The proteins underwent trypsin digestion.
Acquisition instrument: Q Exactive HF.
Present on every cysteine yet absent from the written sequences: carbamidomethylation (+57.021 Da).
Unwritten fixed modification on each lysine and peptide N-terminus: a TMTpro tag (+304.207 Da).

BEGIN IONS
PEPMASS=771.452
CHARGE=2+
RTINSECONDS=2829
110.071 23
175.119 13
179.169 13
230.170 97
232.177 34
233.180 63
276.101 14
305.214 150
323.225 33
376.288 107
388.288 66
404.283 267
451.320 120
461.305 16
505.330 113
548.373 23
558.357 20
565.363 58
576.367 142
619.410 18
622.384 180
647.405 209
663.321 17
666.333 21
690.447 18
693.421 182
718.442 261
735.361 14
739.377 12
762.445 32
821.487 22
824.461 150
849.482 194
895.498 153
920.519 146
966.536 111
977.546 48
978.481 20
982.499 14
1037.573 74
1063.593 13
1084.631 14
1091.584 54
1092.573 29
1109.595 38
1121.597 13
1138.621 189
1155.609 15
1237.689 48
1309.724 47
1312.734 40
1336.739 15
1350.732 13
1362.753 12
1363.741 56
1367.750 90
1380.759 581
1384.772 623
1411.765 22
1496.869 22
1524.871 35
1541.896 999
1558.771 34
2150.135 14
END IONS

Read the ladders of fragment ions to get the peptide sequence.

The precursor m/z of 771.452 at charge 2+ translates to a neutral mass of 1540.889 Da.

Stepping through the y ions from the C-terminus, beginning from water plus a proton (19.018):
y1 451.320: +432.302 = K(+304.21)
y2 565.363: +114.043 = N
y3 622.384: +57.021 = G
y4 693.421: +71.037 = A
y5 824.461: +131.040 = M
y6 895.498: +71.037 = A
y7 966.536: +71.038 = A
y8 1037.573: +71.037 = A
y9 1138.621: +101.048 = T
From the final y ion to the full peptide (MH+): 403.28 = V with the terminal +304.21

Series: b; read from: N-terminus; start: a proton (1.007):
b1 404.283: +403.276 = V with the terminal +304.21
b2 505.330: +101.047 = T
b3 576.367: +71.037 = A
b4 647.405: +71.038 = A
b5 718.442: +71.037 = A
b6 849.482: +131.040 = M
b7 920.519: +71.037 = A
b8 977.546: +57.027 = G
b9 1091.584: +114.038 = N
Spacing between the final b ion and MH+ minus water: 432.30 = K(+304.21)

Peptide matched to the spectrum: VTAAAMAGNK, computed mass 1540.889 Da.

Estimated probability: 99%
Fragment matches: 451.320 (y1), 565.363 (y2), 622.384 (y3), 693.421 (y4), 824.461 (y5), 895.498 (y6), 966.536 (y7), 1037.573 (y8), 1138.621 (y9), 404.283 (b1), 505.330 (b2), 576.367 (b3), 647.405 (b4), 718.442 (b5), 849.482 (b6), 920.519 (b7), 977.546 (b8), 1091.584 (b9), 1121.597 (y9-NH3), 558.357 (b3-H2O), 376.288 (a1), 548.373 (a3), 619.410 (a4), 690.447 (a5), 821.487 (a6), 1063.593 (a9), 762.445 (p-H2O 2+), 1541.896 (p), 305.214 (intact tag)